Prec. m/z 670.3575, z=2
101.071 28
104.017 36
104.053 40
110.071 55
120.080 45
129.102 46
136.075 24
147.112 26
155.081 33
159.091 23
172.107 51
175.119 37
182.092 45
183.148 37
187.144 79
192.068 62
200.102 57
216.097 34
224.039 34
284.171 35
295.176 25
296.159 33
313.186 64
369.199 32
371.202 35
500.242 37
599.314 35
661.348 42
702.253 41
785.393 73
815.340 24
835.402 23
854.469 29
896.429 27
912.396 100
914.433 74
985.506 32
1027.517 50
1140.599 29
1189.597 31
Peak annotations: [(147.112, "y1"), (284.171, "y2"), (371.202, "y3"), (500.242, "y4"), (599.314, "y5"), (785.393, "y6"), (914.433, "y7"), (1027.517, "y8"), (1140.599, "y9"), (200.102, "b2"), (313.186, "b3"), (129.102, "y1-H2O"), (896.429, "y7-H2O"), (182.092, "b2-H2O"), (295.176, "b3-H2O"), (296.159, "b3-NH3"), (101.071, "a1"), (172.107, "a2"), (661.348, "precursor-H2O^2"), (110.071, "imm(H)"), (159.091, "imm(W)")]
Proposed peptide: QALLEWVESHK [90%]
Chemical formula: C61H94N16O18
Calculated monoisotopic mass: 1338.6932 Da
Precursor error: +5.4 ppm
Matched intensity: 54%
Bond coverage: 9 of 10
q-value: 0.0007
Measured neutral mass: 1338.700 Da
Residues whose order the peaks leave open: Q1-A2

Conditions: Protein cleavage by trypsin. The instrument in this experiment was Q Exactive HF.